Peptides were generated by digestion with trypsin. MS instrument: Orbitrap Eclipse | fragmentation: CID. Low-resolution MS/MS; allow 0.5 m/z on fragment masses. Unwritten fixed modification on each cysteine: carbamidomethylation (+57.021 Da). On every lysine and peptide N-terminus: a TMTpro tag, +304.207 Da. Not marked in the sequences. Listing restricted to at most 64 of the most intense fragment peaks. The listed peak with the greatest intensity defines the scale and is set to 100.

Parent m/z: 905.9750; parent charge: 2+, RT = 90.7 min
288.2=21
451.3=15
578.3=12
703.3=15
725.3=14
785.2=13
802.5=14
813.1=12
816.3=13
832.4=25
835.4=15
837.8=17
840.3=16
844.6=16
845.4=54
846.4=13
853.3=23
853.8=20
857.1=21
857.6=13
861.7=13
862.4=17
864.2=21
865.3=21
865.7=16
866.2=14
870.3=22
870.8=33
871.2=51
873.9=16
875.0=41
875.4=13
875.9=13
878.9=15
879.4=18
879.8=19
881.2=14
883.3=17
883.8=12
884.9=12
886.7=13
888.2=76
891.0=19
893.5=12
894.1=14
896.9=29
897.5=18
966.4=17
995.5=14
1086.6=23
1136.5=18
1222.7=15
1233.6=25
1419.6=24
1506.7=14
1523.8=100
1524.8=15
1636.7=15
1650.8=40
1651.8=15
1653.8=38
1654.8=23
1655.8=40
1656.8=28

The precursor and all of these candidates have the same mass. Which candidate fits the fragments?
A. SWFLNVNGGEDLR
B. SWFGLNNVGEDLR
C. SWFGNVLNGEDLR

C fits best.

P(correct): 0.99
Fragment ions:
ion	m/z
y(2)	288.2
b(2)	578.3
y(6)	703.3
b(3)	725.3
y(7)	816.3
b(5)-NH3	879.4
prec-H2O^2	896.9
b(6)	995.5
y(10)	1086.6
b(8)	1222.7
y(11)	1233.6
y(12)	1419.6
b(11)-NH3	1506.7
b(11)	1523.8
b(11) iso1	1524.8
b(12)	1636.7